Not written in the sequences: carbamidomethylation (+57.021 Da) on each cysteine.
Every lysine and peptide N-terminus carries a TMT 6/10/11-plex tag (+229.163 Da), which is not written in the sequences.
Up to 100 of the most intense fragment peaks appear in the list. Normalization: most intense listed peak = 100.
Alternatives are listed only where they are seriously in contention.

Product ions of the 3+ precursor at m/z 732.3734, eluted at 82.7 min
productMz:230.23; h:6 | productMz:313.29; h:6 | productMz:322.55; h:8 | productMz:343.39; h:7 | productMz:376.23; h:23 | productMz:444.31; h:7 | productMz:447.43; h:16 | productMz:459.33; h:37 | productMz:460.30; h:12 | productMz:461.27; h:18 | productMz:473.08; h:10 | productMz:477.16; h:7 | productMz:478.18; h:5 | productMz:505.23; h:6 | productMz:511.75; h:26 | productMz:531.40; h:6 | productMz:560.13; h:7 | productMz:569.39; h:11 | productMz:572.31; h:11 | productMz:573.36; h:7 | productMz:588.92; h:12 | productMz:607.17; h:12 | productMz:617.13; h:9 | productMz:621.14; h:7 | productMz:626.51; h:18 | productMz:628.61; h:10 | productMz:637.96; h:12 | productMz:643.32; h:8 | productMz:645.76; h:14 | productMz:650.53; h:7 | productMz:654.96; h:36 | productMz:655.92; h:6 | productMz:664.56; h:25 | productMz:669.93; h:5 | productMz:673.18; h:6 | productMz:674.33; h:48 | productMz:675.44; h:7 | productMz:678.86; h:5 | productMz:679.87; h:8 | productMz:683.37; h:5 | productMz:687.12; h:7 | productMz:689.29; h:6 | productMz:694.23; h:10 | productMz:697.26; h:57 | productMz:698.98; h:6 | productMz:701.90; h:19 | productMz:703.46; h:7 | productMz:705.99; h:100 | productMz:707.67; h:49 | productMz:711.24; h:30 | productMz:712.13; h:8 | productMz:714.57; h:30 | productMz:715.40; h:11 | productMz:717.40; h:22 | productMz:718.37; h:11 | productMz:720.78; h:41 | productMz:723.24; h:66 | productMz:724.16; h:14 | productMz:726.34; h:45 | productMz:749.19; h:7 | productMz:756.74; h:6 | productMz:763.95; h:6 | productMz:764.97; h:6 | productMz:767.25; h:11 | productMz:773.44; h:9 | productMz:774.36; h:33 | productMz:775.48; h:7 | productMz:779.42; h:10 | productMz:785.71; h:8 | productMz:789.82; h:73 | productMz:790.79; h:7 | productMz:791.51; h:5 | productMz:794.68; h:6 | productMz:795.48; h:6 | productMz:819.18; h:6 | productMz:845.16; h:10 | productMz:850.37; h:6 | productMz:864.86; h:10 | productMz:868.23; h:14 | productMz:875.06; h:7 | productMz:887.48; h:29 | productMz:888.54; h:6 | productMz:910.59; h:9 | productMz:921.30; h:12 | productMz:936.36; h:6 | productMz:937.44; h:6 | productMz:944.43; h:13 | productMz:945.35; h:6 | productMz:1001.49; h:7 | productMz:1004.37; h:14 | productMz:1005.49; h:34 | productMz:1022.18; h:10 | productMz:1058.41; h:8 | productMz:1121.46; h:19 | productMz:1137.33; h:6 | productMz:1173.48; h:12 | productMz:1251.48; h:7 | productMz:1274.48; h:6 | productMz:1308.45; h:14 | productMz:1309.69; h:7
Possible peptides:
* GCITIIGGGDTAT(-18.01)CCAK (tentative, 45%)
* GCITIIGGGDT(-18.01)ATCCAK (speculative, 25%)
Neutral mass: 2194.098 Da
Fragment annotation, assuming the first: 376.23 (y1), 461.27 (y6++), 511.75 (y7++), 569.39 (y8++), 588.92 (y9-H2O++), 607.17 (y3), 626.51 (y10++), 637.96 (b11++), 643.32 (b4-H2O), 645.76 (y11-H2O++), 654.96 (y11++), 664.56 (b12-H2O++), 705.99 (b13-H2O++), 711.24 (y12++), 714.57 (b13++), 726.34 (parent-H2O+++), 767.25 (y4), 774.36 (b5), 775.48 (b5 isotope), 850.37 (y5), 887.48 (b6), 888.54 (b6 isotope), 910.59 (b16++), 921.30 (y6), 944.43 (b7), 945.35 (b7 isotope), 1001.49 (b8), 1004.37 (y7-H2O), 1058.41 (b9), 1173.48 (b10), 1251.48 (y10), 1308.45 (y11)

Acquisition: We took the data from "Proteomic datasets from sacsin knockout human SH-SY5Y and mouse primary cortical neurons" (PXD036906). The sample material stems from Mus musculus. Protease: trypsin. Fragment ions were generated by CID. Fragment masses are of low resolution, good to about 0.5 m/z.